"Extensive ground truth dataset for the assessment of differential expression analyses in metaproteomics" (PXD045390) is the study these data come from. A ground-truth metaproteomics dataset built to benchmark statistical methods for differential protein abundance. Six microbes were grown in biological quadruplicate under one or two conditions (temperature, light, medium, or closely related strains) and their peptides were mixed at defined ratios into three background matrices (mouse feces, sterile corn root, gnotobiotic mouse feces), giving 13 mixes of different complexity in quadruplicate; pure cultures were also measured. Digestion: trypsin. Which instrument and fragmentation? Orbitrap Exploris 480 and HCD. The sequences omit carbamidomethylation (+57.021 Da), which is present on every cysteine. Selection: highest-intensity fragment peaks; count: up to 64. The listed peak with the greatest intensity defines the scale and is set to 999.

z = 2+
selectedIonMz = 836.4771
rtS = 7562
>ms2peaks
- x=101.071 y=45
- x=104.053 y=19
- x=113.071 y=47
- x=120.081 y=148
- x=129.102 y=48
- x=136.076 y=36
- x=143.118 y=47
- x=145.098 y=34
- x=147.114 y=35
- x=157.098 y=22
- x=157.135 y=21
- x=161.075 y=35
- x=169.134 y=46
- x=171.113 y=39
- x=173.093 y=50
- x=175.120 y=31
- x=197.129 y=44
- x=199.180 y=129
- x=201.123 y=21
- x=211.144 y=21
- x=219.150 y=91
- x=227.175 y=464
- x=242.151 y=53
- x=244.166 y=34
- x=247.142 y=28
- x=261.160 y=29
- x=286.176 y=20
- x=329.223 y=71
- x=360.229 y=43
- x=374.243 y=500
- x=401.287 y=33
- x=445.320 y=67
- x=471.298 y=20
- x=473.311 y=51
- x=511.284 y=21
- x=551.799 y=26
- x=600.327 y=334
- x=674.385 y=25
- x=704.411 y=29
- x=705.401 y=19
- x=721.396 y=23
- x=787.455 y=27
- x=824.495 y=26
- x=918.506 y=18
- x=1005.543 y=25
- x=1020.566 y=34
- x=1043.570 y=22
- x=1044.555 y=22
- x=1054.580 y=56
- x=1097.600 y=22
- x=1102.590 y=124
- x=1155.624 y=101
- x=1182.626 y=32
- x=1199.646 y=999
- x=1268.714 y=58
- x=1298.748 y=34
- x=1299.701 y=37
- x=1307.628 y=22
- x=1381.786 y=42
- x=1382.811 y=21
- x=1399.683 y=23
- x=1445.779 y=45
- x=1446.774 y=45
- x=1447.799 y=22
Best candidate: ILFVPPSMLASDLLR
Chance of being right: 99%
Assignments:
y11	1199.646
b3	374.243
b2	227.175
y11(2+)	600.327
immonium F	120.081
a2	199.180
y10	1102.590
internal FV-CO	219.150
a4	445.320
b4	473.311
internal VP-CO	169.134
y13 iso1	1446.774
y13	1445.779
internal VP	197.129
internal LFV	360.229
y3	401.287
y11-NH3	1182.626
y1	175.120
internal LF	261.160
internal FV	247.142
y10(2+)	551.799
y6	674.385
y9	1005.543
immonium M	104.053
y8	918.506